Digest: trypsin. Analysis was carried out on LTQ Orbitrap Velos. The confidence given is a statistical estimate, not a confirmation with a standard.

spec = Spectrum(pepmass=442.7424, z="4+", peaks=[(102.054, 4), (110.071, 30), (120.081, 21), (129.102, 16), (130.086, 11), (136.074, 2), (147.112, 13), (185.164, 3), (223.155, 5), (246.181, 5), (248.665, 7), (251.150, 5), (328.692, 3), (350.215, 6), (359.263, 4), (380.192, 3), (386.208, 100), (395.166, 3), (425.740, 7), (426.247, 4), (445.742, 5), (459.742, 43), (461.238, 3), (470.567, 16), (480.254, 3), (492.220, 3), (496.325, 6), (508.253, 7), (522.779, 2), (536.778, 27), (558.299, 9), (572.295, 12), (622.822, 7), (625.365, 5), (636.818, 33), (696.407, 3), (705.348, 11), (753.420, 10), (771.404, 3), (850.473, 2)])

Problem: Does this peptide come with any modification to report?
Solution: No, there is none to report.

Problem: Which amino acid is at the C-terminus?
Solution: Residue: lysine (K).

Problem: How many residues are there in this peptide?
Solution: Number of residues: 15.

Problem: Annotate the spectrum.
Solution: 386.208 b6^2+; 459.742 b7^2+; 636.818 b11^2+; 110.071 imm. H; 536.778 b9^2+; 120.081 imm. F; 129.102 y1-H2O; 470.567 b12^3+; 147.112 y1; 572.295 b10^2+; 130.086 y1-NH3; 705.348 b12^2+; 753.420 y7; 248.665 y4^2+; 425.740 y8^2+; 350.215 internal HIV; 496.325 y4; 246.181 y2; 625.365 y5; 251.150 internal HI; 223.155 internal HI-CO; 359.263 y3; 102.054 imm. E; 771.404 b6; 380.192 internal EHI; 328.692 b5^2+; 395.166 internal GAEH; 492.220 internal PGAEH; 696.407 y6; 850.473 y8

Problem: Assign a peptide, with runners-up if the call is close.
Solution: RRETLDFPGAEHIVK (almost certain)